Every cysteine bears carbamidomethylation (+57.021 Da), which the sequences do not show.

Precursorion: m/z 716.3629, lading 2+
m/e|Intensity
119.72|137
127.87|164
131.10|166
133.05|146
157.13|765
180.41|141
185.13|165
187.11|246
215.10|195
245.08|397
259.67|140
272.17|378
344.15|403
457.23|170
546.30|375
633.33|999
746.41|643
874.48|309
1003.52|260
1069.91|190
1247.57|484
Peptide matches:
  AIDEEQLSGGSGLR: 0.90
Modified residues: none
Theoretical neutral mass: 1430.7001 Da
Explained intensity: 57%
Backbone bonds with an ion: 6 of 13
Source protein: Uncharacterized protein (LOC112274277, A0A2K1IR35)
Location: 254-267
Observed mass: 1430.711 Da
Order not fixed by the main ion series: A1-I2, D3-E4, G9-R14
Annotation: y6 = 546.30, y7 = 633.33, y8 = 746.41, y9 = 874.48, y10 = 1003.52, b2 = 185.13, a2 = 157.13, int(DE) = 245.08

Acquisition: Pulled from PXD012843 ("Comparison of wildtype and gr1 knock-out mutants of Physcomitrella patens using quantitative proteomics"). The material is from Physcomitrium patens. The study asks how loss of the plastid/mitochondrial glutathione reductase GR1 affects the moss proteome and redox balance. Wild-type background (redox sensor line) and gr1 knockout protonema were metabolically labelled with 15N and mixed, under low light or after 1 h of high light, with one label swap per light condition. Conditions of this sample: material: protonema; treatment: low light; mixed genotypes: wild type background (plastid roGFP2 sensor line) and gr1 knockout. Digested with trypsin. The spectra come from Q Exactive, and fragmentation was by HCD.